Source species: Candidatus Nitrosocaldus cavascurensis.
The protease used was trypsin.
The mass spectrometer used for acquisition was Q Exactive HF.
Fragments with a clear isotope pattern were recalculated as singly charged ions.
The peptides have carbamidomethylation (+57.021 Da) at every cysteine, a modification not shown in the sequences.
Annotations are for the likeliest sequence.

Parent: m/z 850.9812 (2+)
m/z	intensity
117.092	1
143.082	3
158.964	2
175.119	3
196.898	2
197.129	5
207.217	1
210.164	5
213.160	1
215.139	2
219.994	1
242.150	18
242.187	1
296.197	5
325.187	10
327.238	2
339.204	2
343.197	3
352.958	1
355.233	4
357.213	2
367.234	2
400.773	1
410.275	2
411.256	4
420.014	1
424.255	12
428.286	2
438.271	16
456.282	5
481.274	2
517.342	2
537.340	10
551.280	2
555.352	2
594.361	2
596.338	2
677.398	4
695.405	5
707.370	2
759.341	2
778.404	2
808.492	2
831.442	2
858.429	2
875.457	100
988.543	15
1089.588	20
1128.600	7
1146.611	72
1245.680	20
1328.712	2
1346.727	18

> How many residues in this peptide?
The peptide is 18 residues long.

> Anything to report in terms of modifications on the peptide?
None to report.

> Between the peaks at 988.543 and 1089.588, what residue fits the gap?
Here the gap is 101.045, a match for threonine (T) with its residue mass of 101.048.

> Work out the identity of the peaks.
y1 175.119, y5 551.280, y7 707.370, y8 778.404, y9 875.457, y10 988.543, y11 1089.588, y12 1146.611, y13 1245.680, y14 1346.727, b2 143.082, b3 242.150, b4 355.233, b5 456.282, b6 555.352, y9-NH3 858.429, y12-H2O 1128.600, y14-H2O 1328.712, b5-H2O 438.271, b6-H2O 537.340, b7-H2O 594.361, b8-H2O 695.405, b9-H2O 808.492, a4 327.238, a5 428.286, internal-LT-H2O 197.129, internal-VL 213.160, internal-LT 215.139, internal-PAGV 325.187, internal-LPAG 339.204

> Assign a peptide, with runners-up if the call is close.
AAVLTVGTLPAGVTSTSR
ID confidence: very strong